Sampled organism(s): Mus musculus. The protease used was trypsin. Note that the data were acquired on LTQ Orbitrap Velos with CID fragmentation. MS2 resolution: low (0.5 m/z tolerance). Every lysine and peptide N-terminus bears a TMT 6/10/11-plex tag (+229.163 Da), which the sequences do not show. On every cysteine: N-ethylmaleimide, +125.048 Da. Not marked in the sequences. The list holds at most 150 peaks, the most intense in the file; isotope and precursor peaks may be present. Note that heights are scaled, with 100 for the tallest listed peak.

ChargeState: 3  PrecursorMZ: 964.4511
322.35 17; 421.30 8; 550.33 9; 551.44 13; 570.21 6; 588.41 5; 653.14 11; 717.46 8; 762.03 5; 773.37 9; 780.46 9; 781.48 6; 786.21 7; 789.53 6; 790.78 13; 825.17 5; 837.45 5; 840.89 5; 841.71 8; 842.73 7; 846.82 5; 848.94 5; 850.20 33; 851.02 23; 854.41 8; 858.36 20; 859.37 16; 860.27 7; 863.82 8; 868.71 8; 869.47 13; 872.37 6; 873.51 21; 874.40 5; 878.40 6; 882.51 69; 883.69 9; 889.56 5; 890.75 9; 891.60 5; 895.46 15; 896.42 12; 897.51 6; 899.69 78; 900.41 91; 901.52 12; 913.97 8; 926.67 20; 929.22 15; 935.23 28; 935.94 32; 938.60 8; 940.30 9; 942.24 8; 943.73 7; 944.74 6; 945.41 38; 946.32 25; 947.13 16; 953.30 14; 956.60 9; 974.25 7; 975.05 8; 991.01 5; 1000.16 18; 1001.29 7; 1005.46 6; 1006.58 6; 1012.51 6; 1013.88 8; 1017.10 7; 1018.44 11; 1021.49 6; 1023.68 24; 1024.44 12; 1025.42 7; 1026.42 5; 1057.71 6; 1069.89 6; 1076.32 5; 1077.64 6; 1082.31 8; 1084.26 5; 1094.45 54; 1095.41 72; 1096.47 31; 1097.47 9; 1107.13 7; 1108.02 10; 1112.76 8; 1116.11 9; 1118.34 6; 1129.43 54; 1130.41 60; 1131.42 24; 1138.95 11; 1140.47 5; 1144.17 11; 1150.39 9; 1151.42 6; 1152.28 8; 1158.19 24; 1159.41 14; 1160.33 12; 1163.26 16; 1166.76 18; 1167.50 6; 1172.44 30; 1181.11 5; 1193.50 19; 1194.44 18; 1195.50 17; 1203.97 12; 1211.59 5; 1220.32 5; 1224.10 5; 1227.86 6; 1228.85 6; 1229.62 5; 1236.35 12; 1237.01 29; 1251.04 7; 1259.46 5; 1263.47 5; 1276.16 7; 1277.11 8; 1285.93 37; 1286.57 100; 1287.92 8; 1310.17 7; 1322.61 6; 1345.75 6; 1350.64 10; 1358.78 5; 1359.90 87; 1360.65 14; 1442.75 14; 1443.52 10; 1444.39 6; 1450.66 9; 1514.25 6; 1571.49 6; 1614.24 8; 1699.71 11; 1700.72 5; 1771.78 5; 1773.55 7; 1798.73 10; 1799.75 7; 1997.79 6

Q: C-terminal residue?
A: That is arginine (R).

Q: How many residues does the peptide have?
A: Length: 23 residues.

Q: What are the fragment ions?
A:
421.30 → y3
550.33 → y4
780.46 → y6
895.46 → y7
1094.45 → y9
1193.50 → y10
858.36 → b5
945.41 → b6
1129.43 → b8
1442.75 → b11
850.20 → b13²⁺
899.69 → b14²⁺
935.23 → b15²⁺
1107.13 → b18²⁺
1236.35 → b20²⁺
1285.93 → b21²⁺
878.40 → y7-NH3
1005.46 → y8-H2O
840.89 → b13-H2O²⁺
946.32 → b6 13C
1194.44 → y10 13C

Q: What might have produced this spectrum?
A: VGCDESPSPSEQQVAQDTEEVFR (confidence 99%)

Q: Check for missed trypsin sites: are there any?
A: No site was missed.

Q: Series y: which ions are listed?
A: y3, y4, y6, y7, y9 and y10.

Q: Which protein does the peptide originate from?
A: Bcl-2 homologous antagonist/killer (Bak1, O08734), residues 12 to 34.

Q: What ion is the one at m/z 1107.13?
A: The ion observed at m/z 1107.13 is b18²⁺. It represents the first 18 residues (VGCDESPSPSEQQVAQDT), charge 2+.